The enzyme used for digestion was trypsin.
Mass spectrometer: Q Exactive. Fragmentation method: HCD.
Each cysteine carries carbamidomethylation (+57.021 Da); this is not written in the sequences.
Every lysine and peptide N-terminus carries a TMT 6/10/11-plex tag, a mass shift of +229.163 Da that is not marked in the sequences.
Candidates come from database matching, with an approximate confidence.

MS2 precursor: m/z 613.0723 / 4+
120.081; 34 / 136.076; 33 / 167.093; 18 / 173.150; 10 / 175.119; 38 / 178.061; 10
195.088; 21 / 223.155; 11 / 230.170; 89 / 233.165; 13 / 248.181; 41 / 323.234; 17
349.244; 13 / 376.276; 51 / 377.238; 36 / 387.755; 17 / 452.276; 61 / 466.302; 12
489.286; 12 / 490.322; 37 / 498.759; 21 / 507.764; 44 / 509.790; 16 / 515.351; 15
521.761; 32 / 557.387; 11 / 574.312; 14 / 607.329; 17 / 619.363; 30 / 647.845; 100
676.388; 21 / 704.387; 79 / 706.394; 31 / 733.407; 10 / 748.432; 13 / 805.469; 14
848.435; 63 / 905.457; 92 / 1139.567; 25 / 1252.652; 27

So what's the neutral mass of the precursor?
Multiplying (m/z − 1.00728) by 4 gives a neutral mass of 2448.260 Da.

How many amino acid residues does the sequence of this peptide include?
Length: 17 residues.

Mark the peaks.
175.119	y1
323.234	y3^2+
387.755	y4^2+
452.276	y5^2+
509.790	y6^2+
574.312	y7^2+
647.845	y8^2+
704.387	y9^2+
377.238	b1
490.322	b2
619.363	b3
676.388	b4
733.407	b5
848.435	b6
905.457	b7
521.761	b8^2+
515.351	y2-17
349.244	a1
167.093	int GH-28
195.088	int GH
120.081	Imm-F
230.170	tag ion

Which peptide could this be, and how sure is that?
FIEGGDGHLFEDEEIKR (confidence 99%)

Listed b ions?
b1, b2, b3, b4, b5, b6, b7 and b8.

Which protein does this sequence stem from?
Periostin (POSTN, Q15063), residues 790 to 806.

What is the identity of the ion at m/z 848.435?
It is b6 at m/z 848.435: the first 6 residues (FIEGGD), charge 1+.

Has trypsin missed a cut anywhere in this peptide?
n = 1; after K16.